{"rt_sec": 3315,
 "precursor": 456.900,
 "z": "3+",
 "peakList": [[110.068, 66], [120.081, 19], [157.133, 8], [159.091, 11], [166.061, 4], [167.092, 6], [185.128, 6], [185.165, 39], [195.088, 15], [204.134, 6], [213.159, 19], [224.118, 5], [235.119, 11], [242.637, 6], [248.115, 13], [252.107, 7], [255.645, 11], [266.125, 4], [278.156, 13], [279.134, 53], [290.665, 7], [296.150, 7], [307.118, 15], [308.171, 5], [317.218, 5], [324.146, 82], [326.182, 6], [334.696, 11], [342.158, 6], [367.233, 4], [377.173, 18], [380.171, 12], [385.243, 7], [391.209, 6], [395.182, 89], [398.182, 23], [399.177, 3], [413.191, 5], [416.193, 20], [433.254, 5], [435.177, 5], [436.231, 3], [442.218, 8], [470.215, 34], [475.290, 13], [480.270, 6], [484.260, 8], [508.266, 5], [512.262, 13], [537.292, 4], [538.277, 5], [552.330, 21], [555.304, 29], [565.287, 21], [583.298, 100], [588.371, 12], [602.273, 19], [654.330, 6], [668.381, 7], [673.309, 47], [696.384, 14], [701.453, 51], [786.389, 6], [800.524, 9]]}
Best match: IGHGFALAWHPY, 99%
Mods: none
Molecular formula: C68H89N17O14
Monoisotopic mass: 1367.6775 Da
Explained intensity: 45%
Source protein: Adenosine deaminase domain-containing protein (SMACR_07113, A0A8S8ZWW9)
Location: 598-609
Organism: Sordaria macrospora
Peptide ends: one end was not made by the enzyme
Order not fixed by the main ion series: I1-H3, G4-F5, P11-Y12
Fragment annotation: b6 583.298; int. AWH 395.182; y2 279.134; y5 673.309; a6 555.304; y3-H2O 398.182; b6-H2O 565.287; y3 416.193; y4 602.273; imm F 120.081; b7 696.384; b5 512.262; imm W 159.091; int. GHG 252.107; int. HGF 342.158; y6 786.389; b3 308.171; int. HGFA 413.191; int. LAWH 508.266; int. GHGF 399.177

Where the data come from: Material from Sordaria macrospora was analysed. Digestion protease: trypsin.